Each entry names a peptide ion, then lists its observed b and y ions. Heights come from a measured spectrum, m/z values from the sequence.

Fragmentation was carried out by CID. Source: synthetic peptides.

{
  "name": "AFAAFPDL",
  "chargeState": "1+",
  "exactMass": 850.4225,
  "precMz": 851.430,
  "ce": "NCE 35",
  "mz": [508.255, 344.182, 361.187, 491.250, 720.335, 290.150, 562.287, 605.308, 633.324, 780.393],
  "intensity": [100.0, 27.0, 20.0, 20.0, 12.0, 9.0, 7.0, 6.0, 5.0, 1.0],
  "annotation": ["b5", "y3", "b4", "y4", "b7", "b3", "y5", "b6", "y6", "y7"]
}

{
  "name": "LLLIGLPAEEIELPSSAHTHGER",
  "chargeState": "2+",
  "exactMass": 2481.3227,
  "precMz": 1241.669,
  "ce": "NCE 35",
  "mz": [1078.502, 1859.888, 930.448, 1191.587, 1015.500, 1291.751, 1320.629, 1433.713, 1128.585, 1072.043, 510.365, 1562.756, 599.290, 736.349, 1404.835, 894.418, 1049.624, 1884.048, 623.449, 807.386, 1985.095, 986.990, 1061.581, 1162.708, 1691.798, 498.242, 920.582, 981.450, 1762.835, 1972.972, 1675.952],
  "intensity": [100.0, 66.0, 28.0, 28.0, 17.0, 17.0, 15.0, 15.0, 11.0, 8.0, 7.0, 7.0, 6.0, 6.0, 6.0, 5.0, 5.0, 5.0, 4.0, 4.0, 4.0, 3.0, 3.0, 3.0, 3.0, 2.0, 2.0, 2.0, 2.0, 2.0, 1.0],
  "annotation": ["y10", "y17", "y17(2+)", "y11", "y19(2+)", "b12", "y12", "y13", "y21(2+)", "y20(2+)", "b5", "y14", "y5", "y6", "b13", "y8", "b10", "b18", "b6", "y7", "b19", "y18(2+)", "b20(2+)", "b11", "y15", "y4", "b9", "y9", "y16", "y18", "b16"]
}

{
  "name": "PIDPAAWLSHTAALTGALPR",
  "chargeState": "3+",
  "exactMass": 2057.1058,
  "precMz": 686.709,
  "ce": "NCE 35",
  "mz": [924.492, 866.978, 773.407, 513.314, 614.362, 666.341, 326.171, 798.483, 630.822, 654.375, 722.883, 869.520, 727.446, 595.304, 747.415, 818.452, 981.034, 485.788, 597.833, 751.377, 864.461, 970.568, 272.172, 385.256, 554.317, 565.298, 211.144, 456.293, 544.780, 782.933, 801.917, 837.436, 423.224, 494.261, 893.978, 951.493, 942.504, 1107.627, 1194.659, 435.264, 1088.552, 1307.743],
  "intensity": [100.0, 42.0, 29.0, 19.0, 19.0, 19.0, 18.0, 16.0, 14.0, 13.0, 11.0, 11.0, 10.0, 9.0, 7.0, 7.0, 7.0, 6.0, 6.0, 6.0, 6.0, 6.0, 5.0, 5.0, 5.0, 5.0, 4.0, 4.0, 4.0, 4.0, 4.0, 4.0, 3.0, 3.0, 3.0, 3.0, 2.0, 2.0, 2.0, 1.0, 1.0, 1.0],
  "annotation": ["y18(2+)", "y17(2+)", "b15(2+)", "y5", "y6", "b13(2+)", "b3", "y8", "b12(2+)", "y13(2+)", "b14(2+)", "y9", "y7", "b11(2+)", "y14(2+)", "y16(2+)", "y19(2+)", "y10(2+)", "y12(2+)", "b7", "b8", "y10", "y2", "y3", "y11(2+)", "b6", "b2", "y4", "b10(2+)", "y15(2+)", "b16(2+)", "b17(2+)", "b4", "b5", "b18(2+)", "b9", "b19(2+)", "y11", "y12", "y9(2+)", "b10", "y13"]
}

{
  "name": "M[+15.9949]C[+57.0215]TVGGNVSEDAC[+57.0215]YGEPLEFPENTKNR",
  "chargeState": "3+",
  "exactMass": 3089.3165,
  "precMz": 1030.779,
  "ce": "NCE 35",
  "mz": [1292.074, 1341.609, 1392.132, 1128.497, 1263.564, 672.849, 858.443, 962.947, 503.259, 922.376, 1005.511, 1178.031, 765.881, 927.428, 1235.053, 1344.691, 847.413, 1084.981, 1746.640, 835.344, 409.121, 429.725, 632.347, 737.370, 1020.460, 1134.554, 1472.148, 308.073, 508.189, 761.390, 1166.445, 1237.482, 518.305, 565.211, 567.781, 622.232, 624.323, 736.275, 1051.418, 1247.638, 1397.513, 1530.755],
  "intensity": [100.0, 38.0, 35.0, 28.0, 21.0, 20.0, 12.0, 12.0, 9.0, 9.0, 9.0, 9.0, 6.0, 6.0, 6.0, 6.0, 5.0, 5.0, 5.0, 4.0, 3.0, 3.0, 3.0, 3.0, 3.0, 3.0, 3.0, 2.0, 2.0, 2.0, 2.0, 2.0, 1.0, 1.0, 1.0, 1.0, 1.0, 1.0, 1.0, 1.0, 1.0, 1.0],
  "annotation": ["y23(2+)", "y24(2+)", "y25(2+)", "y19(2+)", "y22(2+)", "y11(2+)", "y7", "y16(2+)", "y8(2+)", "b9", "y8", "y20(2+)", "y13(2+)", "y15(2+)", "y21(2+)", "y11", "y14(2+)", "y18(2+)", "b16", "b8", "b3", "y7(2+)", "y5", "y12(2+)", "y17(2+)", "y9", "y26(2+)", "b2", "b4", "y6", "b11", "b12", "y4", "b5", "y9(2+)", "b6", "y10(2+)", "b7", "b10", "y10", "b13", "y13"]
}

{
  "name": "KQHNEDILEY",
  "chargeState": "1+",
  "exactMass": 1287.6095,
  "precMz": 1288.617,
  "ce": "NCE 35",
  "mz": [1107.543, 978.500, 865.416, 1032.463, 752.332, 637.305, 1160.522, 508.263, 895.404],
  "intensity": [100.0, 50.0, 38.0, 37.0, 19.0, 6.0, 4.0, 2.0, 1.0],
  "annotation": ["b9", "b8", "b7", "y8", "b6", "b5", "y9", "b4", "y7"]
}

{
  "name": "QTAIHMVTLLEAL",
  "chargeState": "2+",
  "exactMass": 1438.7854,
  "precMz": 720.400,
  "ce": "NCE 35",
  "mz": [619.334, 654.853, 1108.618, 995.534, 781.403, 445.266, 554.813, 659.397, 332.182, 882.450, 1237.661, 605.847, 498.271, 558.350, 656.371, 682.334, 570.328, 1026.565, 758.466, 889.506, 1210.686, 551.294, 1139.649],
  "intensity": [100.0, 98.0, 43.0, 39.0, 23.0, 17.0, 16.0, 16.0, 10.0, 9.0, 9.0, 8.0, 7.0, 6.0, 5.0, 5.0, 3.0, 3.0, 2.0, 2.0, 2.0, 1.0, 1.0],
  "annotation": ["b11(2+)", "b12(2+)", "b10", "b9", "b7", "y4", "b10(2+)", "y6", "y3", "b8", "b11", "y11(2+)", "b9(2+)", "y5", "y12(2+)", "b6", "y10(2+)", "y9", "y7", "y8", "y11", "b5", "y10"]
}

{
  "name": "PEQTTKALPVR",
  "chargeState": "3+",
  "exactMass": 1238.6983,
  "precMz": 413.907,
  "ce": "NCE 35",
  "mz": [371.240, 555.361, 571.830, 484.324, 507.309, 227.103, 355.161, 435.240, 378.698, 557.257, 175.119, 186.124, 342.232, 392.756, 685.352, 343.179, 456.209, 443.279, 756.389, 274.187, 683.456, 242.666, 483.766, 533.301, 784.504, 869.473],
  "intensity": [100.0, 55.0, 35.0, 31.0, 21.0, 14.0, 13.0, 13.0, 11.0, 11.0, 8.0, 8.0, 8.0, 8.0, 8.0, 6.0, 6.0, 5.0, 5.0, 4.0, 4.0, 2.0, 2.0, 2.0, 2.0, 1.0],
  "annotation": ["y3", "y5", "y10(2+)", "y4", "y9(2+)", "b2", "b3", "b8(2+)", "b7(2+)", "b5", "y1", "y3(2+)", "y6(2+)", "y7(2+)", "b6", "b6(2+)", "b4", "y8(2+)", "b7", "y2", "y6", "y4(2+)", "b9(2+)", "b10(2+)", "y7", "b8"]
}

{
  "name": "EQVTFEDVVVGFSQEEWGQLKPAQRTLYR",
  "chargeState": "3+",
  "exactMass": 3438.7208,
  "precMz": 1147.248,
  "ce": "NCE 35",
  "mz": [1197.122, 1246.656, 1542.283, 1418.225, 1353.703, 1491.759, 1296.190, 1591.817, 1119.077, 1045.542, 808.955, 502.785, 715.915, 873.476, 1047.499, 948.431, 937.997, 1004.564, 849.362, 1002.026, 566.833, 623.375, 357.177, 458.225, 605.293, 687.404, 734.336, 836.474, 907.511, 1132.659, 1203.589, 1350.658, 1495.238, 451.266, 552.314, 1437.690, 1633.312],
  "intensity": [100.0, 91.0, 88.0, 73.0, 58.0, 57.0, 55.0, 41.0, 39.0, 34.0, 23.0, 19.0, 15.0, 15.0, 10.0, 9.0, 5.0, 5.0, 4.0, 4.0, 3.0, 3.0, 2.0, 2.0, 2.0, 2.0, 2.0, 2.0, 2.0, 2.0, 2.0, 2.0, 2.0, 1.0, 1.0, 1.0, 1.0],
  "annotation": ["y20(2+)", "y21(2+)", "y26(2+)", "y24(2+)", "y23(2+)", "y25(2+)", "y22(2+)", "y27(2+)", "y18(2+)", "y17(2+)", "y13(2+)", "y8(2+)", "y12(2+)", "y14(2+)", "b9", "b8", "y15(2+)", "y8", "b7", "y16(2+)", "y9(2+)", "y10(2+)", "b3", "b4", "b5", "y11(2+)", "b6", "y6", "y7", "y9", "b11", "b12", "b26(2+)", "y3", "y4", "b13", "b28(2+)"]
}

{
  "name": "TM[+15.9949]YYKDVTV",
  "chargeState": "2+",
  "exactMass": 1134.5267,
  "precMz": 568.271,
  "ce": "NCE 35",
  "mz": [509.731, 887.451, 917.407, 249.090, 1018.455, 219.134, 724.388, 459.207, 412.154, 444.229, 517.747, 818.339, 409.673, 561.324, 575.217, 703.312, 433.229],
  "intensity": [100.0, 89.0, 73.0, 34.0, 32.0, 28.0, 22.0, 15.0, 14.0, 11.0, 10.0, 10.0, 9.0, 9.0, 8.0, 4.0, 3.0],
  "annotation": ["b8(2+)", "y7", "b7", "b2", "b8", "y2", "y6", "b7(2+)", "b3", "y7(2+)", "y8(2+)", "b6", "b6(2+)", "y5", "b4", "b5", "y4"]
}

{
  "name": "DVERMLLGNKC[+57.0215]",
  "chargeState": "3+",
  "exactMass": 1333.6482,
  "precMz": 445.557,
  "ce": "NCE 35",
  "mz": [560.784, 478.208, 429.231, 591.292, 372.689, 296.150, 744.371, 631.287, 215.103, 421.186, 316.147, 457.742, 352.692, 496.262, 500.246, 239.608, 578.811, 704.376],
  "intensity": [100.0, 57.0, 51.0, 36.0, 28.0, 18.0, 18.0, 10.0, 7.0, 5.0, 3.0, 3.0, 2.0, 2.0, 2.0, 1.0, 1.0, 1.0],
  "annotation": ["y9(2+)", "y4", "b7(2+)", "y5", "b6(2+)", "y5(2+)", "b6", "b5", "b2", "y3", "b5(2+)", "b8(2+)", "y6(2+)", "y8(2+)", "b4", "y4(2+)", "b10(2+)", "y6"]
}

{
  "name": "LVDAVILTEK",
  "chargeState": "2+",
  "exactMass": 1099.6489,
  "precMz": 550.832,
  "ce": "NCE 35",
  "mz": [888.504, 603.371, 377.203, 213.160, 702.440, 498.292, 490.287, 724.460, 399.224, 611.376, 773.477, 328.187, 276.155, 494.290, 825.508, 987.572, 954.551],
  "intensity": [100.0, 33.0, 23.0, 21.0, 19.0, 17.0, 16.0, 15.0, 14.0, 11.0, 10.0, 9.0, 2.0, 2.0, 2.0, 2.0, 1.0],
  "annotation": ["y8", "y5", "y3", "b2", "y6", "b5", "y4", "b7", "b4", "b6", "y7", "b3", "y2", "y9(2+)", "b8", "y9", "b9"]
}